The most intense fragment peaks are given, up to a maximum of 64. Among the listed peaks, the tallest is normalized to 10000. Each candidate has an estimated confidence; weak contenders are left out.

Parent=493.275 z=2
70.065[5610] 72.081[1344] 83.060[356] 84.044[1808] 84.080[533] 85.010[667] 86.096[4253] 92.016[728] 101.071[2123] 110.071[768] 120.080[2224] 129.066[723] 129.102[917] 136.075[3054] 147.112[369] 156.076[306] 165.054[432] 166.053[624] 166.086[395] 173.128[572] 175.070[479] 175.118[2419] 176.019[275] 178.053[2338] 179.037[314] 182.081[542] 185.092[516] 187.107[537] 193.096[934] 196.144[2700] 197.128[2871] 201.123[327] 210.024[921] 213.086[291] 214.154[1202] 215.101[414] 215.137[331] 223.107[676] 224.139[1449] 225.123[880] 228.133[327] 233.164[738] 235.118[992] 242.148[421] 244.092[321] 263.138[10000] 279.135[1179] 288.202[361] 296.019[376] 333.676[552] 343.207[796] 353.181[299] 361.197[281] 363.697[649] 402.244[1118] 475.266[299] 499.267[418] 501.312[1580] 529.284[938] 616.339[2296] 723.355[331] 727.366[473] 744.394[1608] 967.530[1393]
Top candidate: QLQDVNLR (confidence 99%)
Mods: none; Elemental formula: C41H72N14O14; Explained intensity: 32%; Bonds covered: 6 of 7; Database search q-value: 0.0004; Protein: Dipeptidase 3 (Dpep3, Q9DA79); Protein positions: 108-115; Protein's organism: Mus musculus; Neutral mass: 984.535 Da; Specificity: one end was not made by the enzyme; Residues the ladder does not order: Q1-L2
What each peak is: {"86.096": "L/I immonium", "175.118": "y_1", "616.339": "y_5", "101.071": "a_1", "84.044": "Q-NH3 immonium", "744.394": "y_6", "501.312": "y_4", "224.139": "b_2-H2O", "72.081": "V immonium", "214.154": "a_2", "402.244": "y_3", "225.123": "b_2-NH3", "363.697": "y_6-H2O++", "727.366": "y_6-NH3", "242.148": "b_2", "288.202": "y_2", "353.181": "b_3-NH3"}

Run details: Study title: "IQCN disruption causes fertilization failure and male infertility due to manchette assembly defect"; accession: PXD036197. Species sampled: Mus musculus. Recorded for this sample: strain: C57BL/6J; material: testis; time: 8 weeks of age; extract: calmodulin immunoprecipitation eluate. The digestion used trypsin. Data were collected on Q Exactive HF. Fragments with a clear isotope pattern were recalculated as singly charged ions.